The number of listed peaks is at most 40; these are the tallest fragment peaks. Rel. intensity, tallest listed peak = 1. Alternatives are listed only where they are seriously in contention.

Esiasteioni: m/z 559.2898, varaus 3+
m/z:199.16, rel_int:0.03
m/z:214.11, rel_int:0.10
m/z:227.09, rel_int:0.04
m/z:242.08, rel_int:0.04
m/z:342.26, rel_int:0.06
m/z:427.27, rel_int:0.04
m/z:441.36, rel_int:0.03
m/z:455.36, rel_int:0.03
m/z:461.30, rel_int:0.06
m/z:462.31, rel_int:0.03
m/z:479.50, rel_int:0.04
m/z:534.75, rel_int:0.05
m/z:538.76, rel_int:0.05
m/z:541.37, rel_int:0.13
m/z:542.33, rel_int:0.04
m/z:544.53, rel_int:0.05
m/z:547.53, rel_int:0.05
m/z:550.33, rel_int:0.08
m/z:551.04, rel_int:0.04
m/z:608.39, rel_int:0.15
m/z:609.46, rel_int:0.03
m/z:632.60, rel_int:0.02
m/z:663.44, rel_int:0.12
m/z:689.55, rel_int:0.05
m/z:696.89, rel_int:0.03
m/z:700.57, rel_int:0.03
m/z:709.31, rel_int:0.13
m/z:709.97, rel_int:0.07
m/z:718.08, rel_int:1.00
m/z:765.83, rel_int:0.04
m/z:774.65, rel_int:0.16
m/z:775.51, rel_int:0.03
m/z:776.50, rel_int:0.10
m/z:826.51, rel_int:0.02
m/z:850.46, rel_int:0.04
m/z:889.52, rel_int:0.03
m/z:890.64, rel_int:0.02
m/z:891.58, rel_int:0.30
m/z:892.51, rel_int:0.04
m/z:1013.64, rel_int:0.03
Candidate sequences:
1. [Carbamidomethyl]-ALGNHIYNQFINSK, good, 85%
Modifications: carbamidomethylation on the N-terminus
Calculated monoisotopic mass: 1674.8478 Da
Error: -0.1 ppm
Neutral mass: 1674.848 Da
Residues whose order the peaks leave open: N8-Q9, I11-K14
Assignments:
m/z 461.30: y4
m/z 608.39: y5
m/z 850.46: y7
m/z 1013.64: y8
m/z 632.60: y10^2
m/z 689.55: y11^2
m/z 718.08: y12^2
m/z 774.65: y13^2
m/z 242.08: b2
m/z 550.33: b5
m/z 663.44: b6
m/z 826.51: b7
m/z 534.75: b9^2
m/z 214.11: a2
m/z 709.31: y12-NH3^2 or y12-H2O^2
m/z 462.31: y4 M+1
m/z 609.46: y5 M+1

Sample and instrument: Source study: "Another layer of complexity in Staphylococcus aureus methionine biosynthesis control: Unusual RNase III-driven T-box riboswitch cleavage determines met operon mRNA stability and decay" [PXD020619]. The sample comes from Staphylococcus aureus subsp. aureus str. Newman. Recorded for this sample: strain: Newman; material: cells; medium: chemically defined medium without methionine; treatment: methionine addition after methionine deprivation; dose: 10 mM methionine. For digestion, trypsin was used. Fragment tolerance: 0.5 m/z.